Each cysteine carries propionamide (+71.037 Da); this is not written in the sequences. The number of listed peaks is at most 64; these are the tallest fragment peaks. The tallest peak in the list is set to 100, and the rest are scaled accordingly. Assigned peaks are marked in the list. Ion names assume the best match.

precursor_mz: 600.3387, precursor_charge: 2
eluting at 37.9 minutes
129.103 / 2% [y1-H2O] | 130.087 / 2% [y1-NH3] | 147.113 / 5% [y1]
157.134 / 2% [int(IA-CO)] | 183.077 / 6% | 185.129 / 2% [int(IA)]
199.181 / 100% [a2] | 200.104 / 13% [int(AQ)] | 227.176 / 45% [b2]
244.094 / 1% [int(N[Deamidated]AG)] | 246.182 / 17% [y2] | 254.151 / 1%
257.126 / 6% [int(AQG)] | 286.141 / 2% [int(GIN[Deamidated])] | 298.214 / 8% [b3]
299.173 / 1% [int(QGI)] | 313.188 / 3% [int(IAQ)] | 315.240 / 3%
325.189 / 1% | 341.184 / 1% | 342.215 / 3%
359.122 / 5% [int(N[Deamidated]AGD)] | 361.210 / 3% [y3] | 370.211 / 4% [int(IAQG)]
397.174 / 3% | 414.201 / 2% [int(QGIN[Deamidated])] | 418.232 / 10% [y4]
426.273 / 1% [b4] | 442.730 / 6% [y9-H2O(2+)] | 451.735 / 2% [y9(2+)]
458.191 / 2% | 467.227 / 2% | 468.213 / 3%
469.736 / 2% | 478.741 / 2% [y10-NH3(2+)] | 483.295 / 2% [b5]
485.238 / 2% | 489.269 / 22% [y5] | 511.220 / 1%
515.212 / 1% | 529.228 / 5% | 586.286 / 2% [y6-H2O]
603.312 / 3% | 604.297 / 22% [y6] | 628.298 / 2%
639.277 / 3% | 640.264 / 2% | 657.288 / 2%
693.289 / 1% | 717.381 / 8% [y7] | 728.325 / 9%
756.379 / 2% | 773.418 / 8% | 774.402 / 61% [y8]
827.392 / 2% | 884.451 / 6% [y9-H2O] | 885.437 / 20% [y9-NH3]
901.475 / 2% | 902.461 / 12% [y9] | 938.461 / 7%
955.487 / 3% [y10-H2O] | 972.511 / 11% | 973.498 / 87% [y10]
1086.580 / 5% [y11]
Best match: LIAQGIN[Deamidated]AGDVK (confidence 99%)
Modifications: deamidation on N7
Monoisotopic mass: 1198.6558 Da
Stretches of unproven order: none

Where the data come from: In vitro ubiquitinated recombinant DMC1 reduced with DTT, alkylated with acrylamide, FASP trypsin digestion; nanoLC (EASY-nLC 1200, C18) on Orbitrap Fusion Lumos, data-dependent HCD MS/MS. The sample: organism: Arabidopsis thaliana; material: recombinant DMC1 protein purified from Escherichia coli; treatment: in vitro ubiquitination assay. Peptides were produced with trypsin as the protease. The mass spectrometer was Orbitrap Fusion Lumos.